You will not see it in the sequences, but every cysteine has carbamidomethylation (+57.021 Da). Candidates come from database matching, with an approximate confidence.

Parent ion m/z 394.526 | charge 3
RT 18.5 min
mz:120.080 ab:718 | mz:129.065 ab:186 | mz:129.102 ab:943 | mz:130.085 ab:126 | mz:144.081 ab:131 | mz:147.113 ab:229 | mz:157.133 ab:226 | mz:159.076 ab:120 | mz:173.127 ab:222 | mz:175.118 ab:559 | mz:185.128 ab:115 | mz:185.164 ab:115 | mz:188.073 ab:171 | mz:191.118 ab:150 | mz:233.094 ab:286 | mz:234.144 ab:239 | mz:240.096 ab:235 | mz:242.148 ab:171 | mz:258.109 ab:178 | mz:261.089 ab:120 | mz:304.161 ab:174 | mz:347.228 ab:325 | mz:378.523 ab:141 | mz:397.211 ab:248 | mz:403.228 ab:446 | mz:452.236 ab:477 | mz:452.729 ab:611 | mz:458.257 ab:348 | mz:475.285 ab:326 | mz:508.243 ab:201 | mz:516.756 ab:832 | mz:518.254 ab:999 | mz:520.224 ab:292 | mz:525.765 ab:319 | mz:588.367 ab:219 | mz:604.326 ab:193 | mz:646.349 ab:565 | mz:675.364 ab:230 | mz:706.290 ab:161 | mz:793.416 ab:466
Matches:
- MEQFKDVER (prob. 0.99)
Elemental formula: C50H80N14O17S | Intensity explained: 56% | Bond coverage: 8 of 8 | Species: Caenorhabditis elegans | Precursor neutral mass: 1180.556 Da | Residues whose order the peaks leave open: none
Peaks accounted for: 175.118: y1; 304.161: y2; 403.228: y3; 518.254: y4; 646.349: y5; 793.416: y6; 397.211: y6^2; 525.765: y8^2; 261.089: b2; 452.236: y7-18^2; 452.729: y7-17^2; 516.756: y8-18^2; 233.094: a2; 240.096: internal EQ-18; 258.109: internal EQ; 120.080: imm. F

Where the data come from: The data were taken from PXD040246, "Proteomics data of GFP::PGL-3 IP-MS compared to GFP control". The sample analysed here came from Caenorhabditis elegans. Proteins were proteolysed with trypsin. Which instrument and fragmentation? Orbitrap Exploris 480 and HCD.